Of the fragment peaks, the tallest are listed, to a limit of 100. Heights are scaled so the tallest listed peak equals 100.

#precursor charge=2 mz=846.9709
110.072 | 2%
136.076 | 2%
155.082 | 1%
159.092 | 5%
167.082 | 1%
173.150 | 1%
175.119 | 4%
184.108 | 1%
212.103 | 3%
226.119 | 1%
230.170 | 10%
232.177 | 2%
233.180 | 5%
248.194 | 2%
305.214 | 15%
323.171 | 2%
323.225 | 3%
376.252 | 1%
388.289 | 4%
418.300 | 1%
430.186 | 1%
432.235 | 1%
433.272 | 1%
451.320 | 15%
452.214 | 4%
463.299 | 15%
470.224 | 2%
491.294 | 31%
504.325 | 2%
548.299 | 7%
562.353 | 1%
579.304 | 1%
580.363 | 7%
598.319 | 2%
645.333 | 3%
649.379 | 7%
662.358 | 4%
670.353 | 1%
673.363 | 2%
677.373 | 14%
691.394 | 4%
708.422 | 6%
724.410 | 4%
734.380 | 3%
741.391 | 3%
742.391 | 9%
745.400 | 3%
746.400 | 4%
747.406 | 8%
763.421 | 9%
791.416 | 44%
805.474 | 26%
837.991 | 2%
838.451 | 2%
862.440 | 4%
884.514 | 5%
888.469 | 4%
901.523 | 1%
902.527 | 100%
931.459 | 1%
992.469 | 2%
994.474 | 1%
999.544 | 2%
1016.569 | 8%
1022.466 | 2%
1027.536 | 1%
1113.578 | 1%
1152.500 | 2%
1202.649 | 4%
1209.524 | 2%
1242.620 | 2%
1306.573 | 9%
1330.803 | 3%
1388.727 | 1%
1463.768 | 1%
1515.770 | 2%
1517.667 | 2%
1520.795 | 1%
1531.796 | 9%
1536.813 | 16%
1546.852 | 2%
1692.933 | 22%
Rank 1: (+304.21)-WWNPPQEK(+304.21)
ID confidence: very high, 99%
Mods: a TMTpro tag on the N-terminus and a TMTpro tag on K8
Formula: C68[13C]14H119N15[15N]4O19
Theoretical neutral mass: 1691.9281 Da
Intensity explained: 68%
Backbone bonds with an ion: 7 of 7
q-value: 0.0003
Taxon: Python bivittatus
Precursor neutral mass: 1691.927 Da
Residues whose order the peaks leave open: none
Annotation:
159.09  immonium W
184.11  internal NP-CO
212.10  internal NP
226.12  internal PQ
305.21  intact tag
323.17  internal PPQ
451.32  y1
452.21  internal PPQE
463.30  a1
491.29  b1
562.35  y2-H2O
580.36  y2
649.38  a2
677.37  b2
691.39  y3-NH3
708.42  y3
763.42  a3
791.42  b3
805.47  y4
838.45  parent-NH3^2+
884.51  y5-H2O
888.47  b4
902.53  y5
999.54  y6-NH3
1016.57  y6
1113.58  b6
1202.65  y7
1242.62  b7
1692.93  parent

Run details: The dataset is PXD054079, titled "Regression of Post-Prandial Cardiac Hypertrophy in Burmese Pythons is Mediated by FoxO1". Sample origin: Python bivittatus. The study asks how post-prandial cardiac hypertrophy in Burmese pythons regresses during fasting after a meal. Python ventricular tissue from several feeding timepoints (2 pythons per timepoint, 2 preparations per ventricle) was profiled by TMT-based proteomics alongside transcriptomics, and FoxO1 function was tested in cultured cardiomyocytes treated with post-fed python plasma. The sample: material: heart ventricle tissue; mixed: pooled feeding timepoints (TMT multiplex). The peptides come from proteins digested with trypsin. The spectra were recorded on Q Exactive HF-X. Charge deconvolution was applied to those fragments whose charge was readable.